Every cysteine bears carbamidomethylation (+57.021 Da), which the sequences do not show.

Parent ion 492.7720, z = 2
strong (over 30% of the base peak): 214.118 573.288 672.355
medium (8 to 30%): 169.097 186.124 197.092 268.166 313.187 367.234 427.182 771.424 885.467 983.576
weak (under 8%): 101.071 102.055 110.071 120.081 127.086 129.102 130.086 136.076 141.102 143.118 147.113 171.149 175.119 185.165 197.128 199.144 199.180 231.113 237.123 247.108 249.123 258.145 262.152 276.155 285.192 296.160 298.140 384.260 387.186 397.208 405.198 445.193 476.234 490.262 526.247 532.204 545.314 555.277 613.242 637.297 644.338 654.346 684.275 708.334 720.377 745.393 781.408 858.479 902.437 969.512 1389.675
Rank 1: VNVVPAEEK (almost certain)
Explained intensity: 80%
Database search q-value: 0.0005
Order taken from the database: none
Annotated peaks: y1+ (147.113), y2+ (276.155), y3+ (405.198), y4+ (476.234), y5+ (573.288), y6+ (672.355), y7+ (771.424), y8+ (885.467), b2+ (214.118), b3+ (313.187), y1-H2O+ (129.102), y1-NH3+ (130.086), y2-H2O+ (258.145), y3-H2O+ (387.186), y5-H2O+ (555.277), y6-H2O+ (654.346), b2-NH3+ (197.092), b3-NH3+ (296.160), a2+ (186.124), a3+ (285.192), PA-CO internal (141.102), PA internal (169.097), VV-CO internal (171.149), VP internal (197.128), VV internal (199.144), VPA internal (268.166), PAE internal (298.140), VVPA internal (367.234), VPAE internal (397.208), PAEE internal (427.182), imm(E) (102.055)

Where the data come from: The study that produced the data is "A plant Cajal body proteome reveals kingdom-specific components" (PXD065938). In terms of species, the sample is from Nicotiana benthamiana. Conditions of this sample: material: leaf nuclear fractions and isolated Cajal bodies; extract: fluorescence-activated sorted nuclei and particles, crosslink reversed; method: label-free, Orbitrap Exploris 480, top20 HCD; pooled peak list. The digest was prepared with trypsin. Charge deconvolution was applied to those fragments whose charge was readable.